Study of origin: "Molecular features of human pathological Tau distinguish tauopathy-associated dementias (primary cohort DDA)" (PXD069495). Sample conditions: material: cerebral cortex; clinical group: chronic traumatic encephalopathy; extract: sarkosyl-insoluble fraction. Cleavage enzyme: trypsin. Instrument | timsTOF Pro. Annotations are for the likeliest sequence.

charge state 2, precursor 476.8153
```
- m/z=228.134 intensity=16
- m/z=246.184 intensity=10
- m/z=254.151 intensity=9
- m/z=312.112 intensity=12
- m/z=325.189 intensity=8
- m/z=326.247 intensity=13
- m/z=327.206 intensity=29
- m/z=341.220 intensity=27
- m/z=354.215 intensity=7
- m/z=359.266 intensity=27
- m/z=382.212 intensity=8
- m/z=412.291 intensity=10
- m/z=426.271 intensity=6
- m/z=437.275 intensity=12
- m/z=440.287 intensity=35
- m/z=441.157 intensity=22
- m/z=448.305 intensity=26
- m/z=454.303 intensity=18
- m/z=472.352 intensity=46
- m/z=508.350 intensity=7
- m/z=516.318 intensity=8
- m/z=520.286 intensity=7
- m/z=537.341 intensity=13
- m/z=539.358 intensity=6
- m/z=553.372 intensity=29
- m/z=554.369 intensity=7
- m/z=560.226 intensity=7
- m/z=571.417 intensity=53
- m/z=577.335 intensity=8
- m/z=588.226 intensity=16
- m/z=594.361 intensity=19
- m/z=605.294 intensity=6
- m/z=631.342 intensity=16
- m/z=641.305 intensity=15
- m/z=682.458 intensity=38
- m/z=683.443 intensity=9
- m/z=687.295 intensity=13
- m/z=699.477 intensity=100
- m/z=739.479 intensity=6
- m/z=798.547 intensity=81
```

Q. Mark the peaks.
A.
246.18: y(2) +VK
359.27: y(3) +I
472.35: y(4) +L
571.42: y(5) +V
699.48: y(6) +Q
798.55: y(7) +V
448.31: y(8)(2+) +P
254.15: b(3) +GPV
382.21: b(4) +Q
594.36: b(6) +VL
682.46: y(6)-NH3
577.34: b(6)-NH3
354.22: a(4)
228.13: int(VQ)
325.19: int(PVQ)
326.25: int(VLI)
327.21: int(VQV)
341.22: int(QVL)
440.29: int(VQVL)
454.30: int(QVLI)
537.34: int(PVQVL)

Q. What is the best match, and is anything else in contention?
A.
1. GPVQVLIVK (confident)

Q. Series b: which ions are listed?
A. b3, b4 and b6.

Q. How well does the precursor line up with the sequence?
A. m/z calculated: 476.8131. Resulting error: +4.6 ppm.